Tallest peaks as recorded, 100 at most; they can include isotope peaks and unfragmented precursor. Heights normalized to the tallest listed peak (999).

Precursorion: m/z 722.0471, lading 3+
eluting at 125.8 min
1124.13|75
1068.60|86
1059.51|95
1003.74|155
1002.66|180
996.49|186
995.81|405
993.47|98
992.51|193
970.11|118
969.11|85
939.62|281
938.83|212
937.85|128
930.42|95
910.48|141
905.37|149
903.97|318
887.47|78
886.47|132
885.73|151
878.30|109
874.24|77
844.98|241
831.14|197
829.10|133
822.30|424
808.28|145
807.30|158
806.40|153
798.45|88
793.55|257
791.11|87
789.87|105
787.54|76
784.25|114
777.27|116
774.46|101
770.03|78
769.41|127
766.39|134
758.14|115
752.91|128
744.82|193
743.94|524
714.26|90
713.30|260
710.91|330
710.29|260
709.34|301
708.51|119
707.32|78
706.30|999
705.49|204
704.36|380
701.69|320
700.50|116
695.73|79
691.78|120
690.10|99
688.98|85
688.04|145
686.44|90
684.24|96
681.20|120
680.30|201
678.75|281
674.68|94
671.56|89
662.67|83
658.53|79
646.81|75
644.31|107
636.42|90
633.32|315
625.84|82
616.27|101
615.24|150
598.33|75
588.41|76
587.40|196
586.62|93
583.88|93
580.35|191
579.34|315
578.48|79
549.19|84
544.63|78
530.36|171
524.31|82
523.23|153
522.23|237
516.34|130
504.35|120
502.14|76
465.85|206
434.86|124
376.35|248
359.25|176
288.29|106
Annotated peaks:
m/z 288.29: y2 +IR
m/z 359.25: y3 +A
m/z 522.23: y4 +Y
m/z 579.34: y5 +G
m/z 807.30: y7 +EV
m/z 992.51: y9 +GQ
m/z 695.73: y13++
m/z 774.46: b5
m/z 930.42: b7 +GV
m/z 1059.51: b8 +E
m/z 743.94: b12++
m/z 793.55: b13++ +V
m/z 822.30: b14++ +G
m/z 995.81: b17++ +YAI
m/z 658.53: y12-H2O++
m/z 993.47: y9 isotope
Likeliest peptide: [TMT6plex]-VANEMGVELGQEVGYAIR (probable)
Molecular formula: C91[13C]4H155N24[15N]O30S
Monoisotopic mass: 2163.1197 Da
Explained intensity: 20%
Bonds covered: 11 of 17
Protein match: Pre-mRNA-splicing factor ATP-dependent RNA helicase PRP16 (PAPYR_1186, A0ABQ8USB4)
Residues: 524-541
Organism: Paratrimastix pyriformis
Neutral mass: 2163.119 Da
Residues the ladder does not order: V1-M5, G6-V7, G10-Q11

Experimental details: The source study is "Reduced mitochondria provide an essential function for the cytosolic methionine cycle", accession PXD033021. The analysed material came from Paratrimastix pyriformis. Conditions of this sample: material: cells; tmt channels: differential centrifugation subcellular fractions (LOPIT). The enzyme used for digestion was trypsin. Note that the data were acquired on Orbitrap Fusion with CID fragmentation. Expect fragment mass errors of up to 0.5 m/z.